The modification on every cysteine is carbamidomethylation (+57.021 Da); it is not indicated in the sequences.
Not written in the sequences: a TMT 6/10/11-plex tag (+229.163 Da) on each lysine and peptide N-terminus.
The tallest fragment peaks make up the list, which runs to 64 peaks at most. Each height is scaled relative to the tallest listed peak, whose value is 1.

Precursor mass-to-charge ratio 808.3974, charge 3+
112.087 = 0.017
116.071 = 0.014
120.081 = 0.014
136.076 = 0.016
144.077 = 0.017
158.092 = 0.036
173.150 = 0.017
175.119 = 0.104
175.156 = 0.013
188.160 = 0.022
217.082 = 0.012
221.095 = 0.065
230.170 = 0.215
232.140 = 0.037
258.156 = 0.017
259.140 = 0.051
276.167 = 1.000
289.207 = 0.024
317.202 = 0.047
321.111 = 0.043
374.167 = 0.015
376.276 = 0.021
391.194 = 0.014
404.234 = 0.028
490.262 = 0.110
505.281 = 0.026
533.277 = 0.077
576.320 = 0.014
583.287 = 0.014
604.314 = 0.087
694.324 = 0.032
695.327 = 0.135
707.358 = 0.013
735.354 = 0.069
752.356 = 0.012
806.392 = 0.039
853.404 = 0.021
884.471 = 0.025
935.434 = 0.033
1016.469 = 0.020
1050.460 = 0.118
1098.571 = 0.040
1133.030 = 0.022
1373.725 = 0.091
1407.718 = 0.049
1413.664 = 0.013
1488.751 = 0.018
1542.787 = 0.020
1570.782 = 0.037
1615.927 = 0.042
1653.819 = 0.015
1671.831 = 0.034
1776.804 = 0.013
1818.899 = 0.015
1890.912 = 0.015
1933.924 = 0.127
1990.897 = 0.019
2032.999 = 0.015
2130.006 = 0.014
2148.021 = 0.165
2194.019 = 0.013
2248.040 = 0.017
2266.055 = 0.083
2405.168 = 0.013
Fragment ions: 112.087 imm. R-NH3, 120.081 imm. F, 136.076 imm. Y, 158.092 y1-NH3, 175.119 y1, 217.082 internal SE, 230.170 intact tag, 258.156 y2-H2O, 259.140 y2-NH3, 276.167 y2, 289.207 a1, 317.202 b1, 374.167 y3-NH3, 391.194 y3, 404.234 b2, 490.262 y4, 505.281 a3, 533.277 b3, 576.320 a4, 604.314 b4, 707.358 a5, 735.354 b5, 752.356 y6, 806.392 b6, 853.404 y7, 935.434 b7, 1016.469 y8, 1050.460 b8, 1373.725 y9, 1407.718 b9, 1488.751 y10, 1542.787 a10, 1570.782 b10, 1653.819 b11-H2O, 1671.831 b11, 1818.899 b12, 1890.912 y14, 1933.924 b13, 2032.999 b14, 2130.006 b15-H2O, 2148.021 b15
First choice: SSEAMAEDKYTFDVDTR
Confidence: 0.99
Alternative assignments: none found
Theoretical neutral mass: 2422.1728 Da
Precursor mass error: -1.0 ppm
Share of listed intensity explained: 80%
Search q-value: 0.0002
Taxon: Staphylococcus aureus
Stretches of unproven order: none

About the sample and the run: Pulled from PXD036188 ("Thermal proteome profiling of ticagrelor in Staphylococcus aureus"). Species of origin: Staphylococcus aureus. Sample conditions: tmt mix: ticagrelor doses and temperatures (2D thermal proteome profiling). Proteins were proteolysed with trypsin. Analysis was carried out on Q Exactive.